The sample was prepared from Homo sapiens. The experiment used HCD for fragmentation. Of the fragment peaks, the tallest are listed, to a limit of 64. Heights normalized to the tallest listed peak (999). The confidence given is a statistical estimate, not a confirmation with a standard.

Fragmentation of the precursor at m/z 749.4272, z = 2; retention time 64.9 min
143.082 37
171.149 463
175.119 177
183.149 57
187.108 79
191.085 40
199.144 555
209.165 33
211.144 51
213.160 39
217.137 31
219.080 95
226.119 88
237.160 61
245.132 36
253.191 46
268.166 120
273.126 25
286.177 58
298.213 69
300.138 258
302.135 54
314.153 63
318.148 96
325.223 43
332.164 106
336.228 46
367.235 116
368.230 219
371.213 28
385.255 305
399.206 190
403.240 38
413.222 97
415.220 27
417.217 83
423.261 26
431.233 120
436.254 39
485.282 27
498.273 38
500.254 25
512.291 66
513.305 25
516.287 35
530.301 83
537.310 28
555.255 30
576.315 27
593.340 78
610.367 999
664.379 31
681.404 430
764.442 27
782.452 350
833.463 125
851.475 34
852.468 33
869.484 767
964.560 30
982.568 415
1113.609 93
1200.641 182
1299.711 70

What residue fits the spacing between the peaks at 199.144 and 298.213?
Gap 99.069: valine (V), residue mass 99.068.

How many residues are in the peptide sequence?
Residues: 14.

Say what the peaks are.
175.12 [y1 +R], 385.26 [y3 +PI], 610.37 [y5 +PQ], 681.40 [y6 +A], 782.45 [y7 +T], 869.48 [y8 +S], 982.57 [y9 +L], 1200.64 [y11 +SM], 1299.71 [y12 +V], 199.14 [b2 +VV], 298.21 [b3 +V], 516.29 [b5 +SM], 368.23 [y3-NH3], 593.34 [y5-NH3], 664.38 [y6-NH3], 764.44 [y7-H2O], 851.48 [y8-H2O], 964.56 [y9-H2O], 367.24 [b4-H2O], 498.27 [b5-H2O], 171.15 [a2], 183.15 [internal PI-CO], 187.11 [internal VS], 191.09 [internal SM-CO], 211.14 [internal PI], 217.14 [internal ML-CO], 219.08 [internal SM], 226.12 [internal PQ], 245.13 [internal ML], 268.17 [internal VVS-H2O], 286.18 [internal VVS], 300.14 [internal VSM-H2O], 314.15 [internal SML-H2O], 318.15 [internal VSM], 332.16 [internal SML], 417.22 [internal VVSM], 431.23 [internal VSML], 436.25 [internal PQPI]

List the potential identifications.
VVVSMLSTAPQPIR (confidence 99%)

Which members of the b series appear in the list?
b2, b3 and b5.

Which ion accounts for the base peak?
Ion y5 is the peak at m/z 610.367: the last 5 residues (PQPIR), charge 1+.